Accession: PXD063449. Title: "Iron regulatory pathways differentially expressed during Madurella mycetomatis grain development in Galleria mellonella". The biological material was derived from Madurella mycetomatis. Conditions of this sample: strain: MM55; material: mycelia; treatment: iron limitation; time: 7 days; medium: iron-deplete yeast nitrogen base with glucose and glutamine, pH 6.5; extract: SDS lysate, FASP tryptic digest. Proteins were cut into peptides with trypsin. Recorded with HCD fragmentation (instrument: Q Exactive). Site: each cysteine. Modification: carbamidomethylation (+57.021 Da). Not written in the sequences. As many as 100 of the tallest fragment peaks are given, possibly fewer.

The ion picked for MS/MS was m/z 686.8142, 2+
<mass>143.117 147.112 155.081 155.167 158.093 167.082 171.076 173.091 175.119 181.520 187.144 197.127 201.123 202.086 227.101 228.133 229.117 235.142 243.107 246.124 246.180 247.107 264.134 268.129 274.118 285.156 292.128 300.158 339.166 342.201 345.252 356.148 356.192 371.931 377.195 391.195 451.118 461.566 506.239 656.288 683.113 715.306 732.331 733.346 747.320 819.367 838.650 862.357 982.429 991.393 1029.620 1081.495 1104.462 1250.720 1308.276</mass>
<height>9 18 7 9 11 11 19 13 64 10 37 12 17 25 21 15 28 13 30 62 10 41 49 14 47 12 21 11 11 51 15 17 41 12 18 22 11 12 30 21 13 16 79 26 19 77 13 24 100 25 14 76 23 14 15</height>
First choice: QYVYSPEEMAR
Estimated confidence: confident, 99%
Modifications: none | Calculated monoisotopic mass: 1371.6129 Da | Share of listed intensity explained: 44% | Bonds covered: 7 of 10 | Organism: Madurella mycetomatis | Order taken from the database: Q1-Y2, P6-E7, M9-A10
Explained peaks: y1 (175.119) | y3 (377.195) | y4 (506.239) | y6 (732.331) | y7 (819.367) | y8 (982.429) | y9 (1081.495) | b2 (292.128) | b3 (391.195) | y1-NH3 (158.093) | y6-NH3 (715.306) | b2-H2O (274.118) | a2 (264.134) | int PE (227.101)